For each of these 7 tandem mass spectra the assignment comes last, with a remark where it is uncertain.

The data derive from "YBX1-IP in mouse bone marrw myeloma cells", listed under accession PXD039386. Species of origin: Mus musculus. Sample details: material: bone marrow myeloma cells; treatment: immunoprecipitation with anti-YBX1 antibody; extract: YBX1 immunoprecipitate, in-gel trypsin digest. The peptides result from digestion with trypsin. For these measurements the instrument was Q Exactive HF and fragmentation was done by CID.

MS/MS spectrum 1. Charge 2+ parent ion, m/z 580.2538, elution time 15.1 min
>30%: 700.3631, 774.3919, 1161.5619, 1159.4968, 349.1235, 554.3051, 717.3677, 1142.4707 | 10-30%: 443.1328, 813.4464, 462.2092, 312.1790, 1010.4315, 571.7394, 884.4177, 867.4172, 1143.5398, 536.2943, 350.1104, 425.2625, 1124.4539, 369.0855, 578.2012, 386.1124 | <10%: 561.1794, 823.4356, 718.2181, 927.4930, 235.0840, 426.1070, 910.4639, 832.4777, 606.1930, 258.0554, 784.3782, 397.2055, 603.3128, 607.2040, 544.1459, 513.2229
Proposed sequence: C[Carbamidomethyl]NQ[Ammonia-loss]GYELHR
Match probability: 55%
Alternatives: C[Carbamidomethyl]N[Ammonia-loss]QGYELHR (prob. 20%)
These differ only in where the modification sits.
Labelled peaks (top candidate):
b2-NH3 258.0554
y2 312.1790
b3-NH3 369.0855
b3 386.1124
y3 425.2625
b4-NH3 426.1070
b4 443.1328
y4-H2O 536.2943
y4 554.3051
parent-NH3 2+ 571.7394
a5 578.2012
b5 606.1930
y5 717.3677
b6-NH3 718.2181
y6 774.3919
y7-H2O 867.4172
parent 1159.4968

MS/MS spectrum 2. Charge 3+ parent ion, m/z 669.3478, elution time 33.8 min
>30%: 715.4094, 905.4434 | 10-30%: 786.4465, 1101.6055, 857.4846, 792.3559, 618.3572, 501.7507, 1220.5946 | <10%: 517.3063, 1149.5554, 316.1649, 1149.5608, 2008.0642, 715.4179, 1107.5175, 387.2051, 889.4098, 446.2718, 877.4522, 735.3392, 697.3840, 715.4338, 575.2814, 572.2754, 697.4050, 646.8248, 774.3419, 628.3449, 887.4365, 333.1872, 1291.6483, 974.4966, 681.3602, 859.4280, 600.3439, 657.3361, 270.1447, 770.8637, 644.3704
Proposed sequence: unidentified

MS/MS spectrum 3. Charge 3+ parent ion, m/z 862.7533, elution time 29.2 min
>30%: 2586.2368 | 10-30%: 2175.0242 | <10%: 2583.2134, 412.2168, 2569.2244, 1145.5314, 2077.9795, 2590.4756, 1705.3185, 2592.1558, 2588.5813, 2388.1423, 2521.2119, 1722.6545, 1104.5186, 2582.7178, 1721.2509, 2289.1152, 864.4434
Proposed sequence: PTVNPSTGEVIC[Carbamidomethyl]QVAEGNKEDVDK
Match probability: 60%
Labelled peaks:
b4 412.2168
y10 1104.5186
y19 2077.9795
y20 2175.0242
y22 2388.1423
parent 2586.2368

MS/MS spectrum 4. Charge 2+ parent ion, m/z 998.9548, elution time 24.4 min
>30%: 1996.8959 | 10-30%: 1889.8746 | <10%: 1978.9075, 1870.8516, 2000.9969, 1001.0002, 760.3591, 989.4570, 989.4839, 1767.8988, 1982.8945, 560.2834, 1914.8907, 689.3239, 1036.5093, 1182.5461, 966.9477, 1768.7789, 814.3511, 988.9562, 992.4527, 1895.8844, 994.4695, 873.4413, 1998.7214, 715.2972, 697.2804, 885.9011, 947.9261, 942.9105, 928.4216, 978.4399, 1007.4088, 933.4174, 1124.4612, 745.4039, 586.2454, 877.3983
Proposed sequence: IN[Deamidated]GDGQEVM[Oxidation]YLAEGDNVR
Match probability: 85%
Calculated mass: 1995.8844 Da
Labelled peaks:
y5 560.2834
b6 586.2454
y6 689.3239
b7-H2O 697.2804
b7 715.2972
y7 760.3591
b8 814.3511
y8 873.4413
y17-H2O 2+ 933.4174
parent-CH4SO 2+ 966.9477
y9 1036.5093
b10 1124.4612
y16 1768.7789
parent 1996.8959

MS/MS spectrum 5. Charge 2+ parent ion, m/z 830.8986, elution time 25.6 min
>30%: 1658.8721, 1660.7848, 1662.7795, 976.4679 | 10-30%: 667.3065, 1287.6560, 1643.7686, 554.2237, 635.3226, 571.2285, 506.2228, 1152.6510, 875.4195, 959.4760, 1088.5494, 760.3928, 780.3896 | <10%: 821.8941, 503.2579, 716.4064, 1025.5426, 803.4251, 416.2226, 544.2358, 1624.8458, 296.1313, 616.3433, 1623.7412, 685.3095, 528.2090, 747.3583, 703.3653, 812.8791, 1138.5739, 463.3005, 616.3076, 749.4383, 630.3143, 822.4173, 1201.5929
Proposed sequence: [Glu->pyro-Glu]-EFDPTITDGSLSGPSR
Match probability: 60%
Labelled peaks:
y4 416.2226
y5 503.2579
b5-H2O 554.2237
y6 616.3433
y13-H2O 2+ 635.3226
b6-H2O 667.3065
b6 685.3095
y7 703.3653
y8 760.3928
parent-H2O 2+ 821.8941
y9 875.4195
y10 976.4679
y13 1287.6560
parent 1660.7848

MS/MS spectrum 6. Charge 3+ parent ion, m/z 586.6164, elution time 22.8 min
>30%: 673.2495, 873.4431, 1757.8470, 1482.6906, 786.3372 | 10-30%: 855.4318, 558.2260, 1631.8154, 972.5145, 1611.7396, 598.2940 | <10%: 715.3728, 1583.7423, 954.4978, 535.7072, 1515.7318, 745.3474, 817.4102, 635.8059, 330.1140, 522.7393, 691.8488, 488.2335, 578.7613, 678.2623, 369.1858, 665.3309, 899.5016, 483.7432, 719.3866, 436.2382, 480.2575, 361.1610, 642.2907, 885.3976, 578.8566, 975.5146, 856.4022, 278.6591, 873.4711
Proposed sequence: not identified

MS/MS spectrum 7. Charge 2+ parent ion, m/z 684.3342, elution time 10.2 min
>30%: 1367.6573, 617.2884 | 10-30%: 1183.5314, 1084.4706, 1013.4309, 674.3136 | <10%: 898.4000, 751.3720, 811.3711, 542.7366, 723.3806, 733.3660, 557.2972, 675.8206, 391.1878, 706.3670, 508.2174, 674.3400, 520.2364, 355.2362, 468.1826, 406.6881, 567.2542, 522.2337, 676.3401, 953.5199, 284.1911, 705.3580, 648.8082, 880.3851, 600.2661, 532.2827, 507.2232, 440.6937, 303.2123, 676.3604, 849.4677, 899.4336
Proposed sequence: ALVADSH[Carbamidomethyl]PESER
Match probability: 75%
Labelled peaks:
b4 355.2362
y3 391.1878
y7-H2O 2+ 440.6937
int ADSH[Carbamidomethyl] 468.1826
y8 2+ 507.2232
int SH[Carbamidomethyl]PE 508.2174
y4 520.2364
y9 2+ 542.7366
b6 557.2972
y5-NH3 600.2661
y5 617.2884
y11 2+ 648.8082
parent-NH3 2+ 675.8206
a7 723.3806
b7-H2O 733.3660
b7 751.3720
y6 811.3711
y7-H2O 880.3851
y7 898.4000
y8 1013.4309
y9 1084.4706
y10 1183.5314
parent 1367.6573